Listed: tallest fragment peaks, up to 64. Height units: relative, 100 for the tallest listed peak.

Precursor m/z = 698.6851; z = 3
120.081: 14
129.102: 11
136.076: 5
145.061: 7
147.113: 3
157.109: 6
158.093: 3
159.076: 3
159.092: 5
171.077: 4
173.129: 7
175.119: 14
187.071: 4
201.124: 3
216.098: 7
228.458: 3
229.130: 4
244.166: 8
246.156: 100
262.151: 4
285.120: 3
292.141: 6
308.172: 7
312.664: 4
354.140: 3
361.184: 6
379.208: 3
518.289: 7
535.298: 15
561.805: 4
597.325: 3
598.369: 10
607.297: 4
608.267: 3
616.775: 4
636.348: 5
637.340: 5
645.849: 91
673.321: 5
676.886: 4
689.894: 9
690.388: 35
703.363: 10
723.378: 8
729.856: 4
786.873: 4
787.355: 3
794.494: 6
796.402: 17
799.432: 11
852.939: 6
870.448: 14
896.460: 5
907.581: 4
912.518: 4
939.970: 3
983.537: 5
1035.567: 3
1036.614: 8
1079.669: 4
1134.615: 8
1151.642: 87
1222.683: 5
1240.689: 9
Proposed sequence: SGASSLWDPASPAPTSGPRPR
Confidence: confident
Could also be: -
PTMs: none; Molecular formula: C90H140N28O30; Theoretical neutral mass: 2093.0290 Da; Precursor error: +2.1 ppm; Bond coverage: 11 of 20; Species: Homo sapiens; Precursor neutral mass: 2093.033 Da; Order not fixed by the main ion series: S1-G2, P12-P20
Ions assigned: [(145.061, "b2"), (157.109, "y1-H2O"), (158.093, "y1-NH3"), (159.092, "immonium W"), (175.119, "y1"), (216.098, "b3"), (285.120, "b4-H2O"), (518.289, "y10²⁺"), (561.805, "y11²⁺"), (597.325, "y12²⁺"), (637.340, "y13-NH3²⁺"), (645.849, "y13²⁺"), (703.363, "y14²⁺"), (796.402, "y15²⁺"), (852.939, "y16²⁺"), (896.460, "y17²⁺"), (939.970, "y18²⁺"), (1035.567, "y10")]
Likely interfering peptide: RTNIIPVLEDAR/2 at m/z 698.90, with y2 246.156, y3 361.184, b5 598.369, b7 794.494, y7 799.432, y8 912.518, b9 1036.614, b10 1151.642, b11 1222.683, y11 1240.689

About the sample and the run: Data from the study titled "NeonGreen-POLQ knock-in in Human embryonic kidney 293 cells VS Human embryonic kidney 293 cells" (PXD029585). Sample origin: Homo sapiens. Conditions of this sample: strain: HEK-293T; material: nuclear extract; extract: mNeonGreen-Trap immunoprecipitation. Proteins were proteolysed with trypsin. Note that the data were acquired on Orbitrap Exploris 480 with HCD fragmentation.